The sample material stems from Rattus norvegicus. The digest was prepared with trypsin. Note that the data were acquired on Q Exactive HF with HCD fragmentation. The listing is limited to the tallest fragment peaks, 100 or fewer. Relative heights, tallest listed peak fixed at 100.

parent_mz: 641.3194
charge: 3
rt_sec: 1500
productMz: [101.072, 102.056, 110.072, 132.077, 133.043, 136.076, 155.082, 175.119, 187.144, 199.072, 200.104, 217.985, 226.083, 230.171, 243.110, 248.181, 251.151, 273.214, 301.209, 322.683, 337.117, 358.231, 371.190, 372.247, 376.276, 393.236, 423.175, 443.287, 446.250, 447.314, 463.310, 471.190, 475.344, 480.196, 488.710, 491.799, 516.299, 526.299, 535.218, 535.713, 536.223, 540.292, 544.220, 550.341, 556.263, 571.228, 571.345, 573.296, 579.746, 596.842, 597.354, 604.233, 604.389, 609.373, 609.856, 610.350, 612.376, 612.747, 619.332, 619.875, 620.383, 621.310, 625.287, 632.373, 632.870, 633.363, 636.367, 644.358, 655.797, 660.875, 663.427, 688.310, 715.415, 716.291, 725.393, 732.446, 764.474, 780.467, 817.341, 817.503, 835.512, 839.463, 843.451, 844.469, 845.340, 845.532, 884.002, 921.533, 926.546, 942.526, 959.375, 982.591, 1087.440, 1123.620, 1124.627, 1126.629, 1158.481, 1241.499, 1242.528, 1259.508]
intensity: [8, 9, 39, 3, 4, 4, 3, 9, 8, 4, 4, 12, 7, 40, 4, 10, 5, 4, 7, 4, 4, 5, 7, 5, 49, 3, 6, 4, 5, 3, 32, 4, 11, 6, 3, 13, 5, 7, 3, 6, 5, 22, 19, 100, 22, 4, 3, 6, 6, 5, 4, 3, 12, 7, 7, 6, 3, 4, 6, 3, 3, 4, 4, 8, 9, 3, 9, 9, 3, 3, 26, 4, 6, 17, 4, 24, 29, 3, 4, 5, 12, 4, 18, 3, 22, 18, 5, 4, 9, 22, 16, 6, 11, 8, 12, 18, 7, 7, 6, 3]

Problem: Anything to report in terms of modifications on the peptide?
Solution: Yes. Present: a TMT 6/10/11-plex tag on the N-terminus, dioxidation on M2, carbamidomethylation on C3 and a TMT 6/10/11-plex tag on K12.

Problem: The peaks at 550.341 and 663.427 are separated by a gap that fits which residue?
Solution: Taking the difference yields 113.086, in agreement with leucine or isoleucine (L/I), residue mass 113.084.

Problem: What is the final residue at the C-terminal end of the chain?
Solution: K, lysine.

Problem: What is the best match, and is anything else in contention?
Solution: (tmt)-YM(diox)C(cam)ENQATISSK(tmt)
Reliability: 90%

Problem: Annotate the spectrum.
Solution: imm. Q 101.072 | imm. E 102.056 | imm. C(cam) 133.043 | imm. Y 136.076 | intact tag 230.171 | y1 376.276 | b1 393.236 | y2 463.310 | y3 550.341 | b2 556.263 | y4 663.427 | a3 688.310 | b3 716.291 | y5 764.474 | a4 817.341 | y6-H2O 817.503 | y6 835.512 | b4 845.340 | b5 959.375 | b6 1087.440 | b7 1158.481

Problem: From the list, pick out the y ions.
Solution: y1, y2, y3, y4, y5 and y6.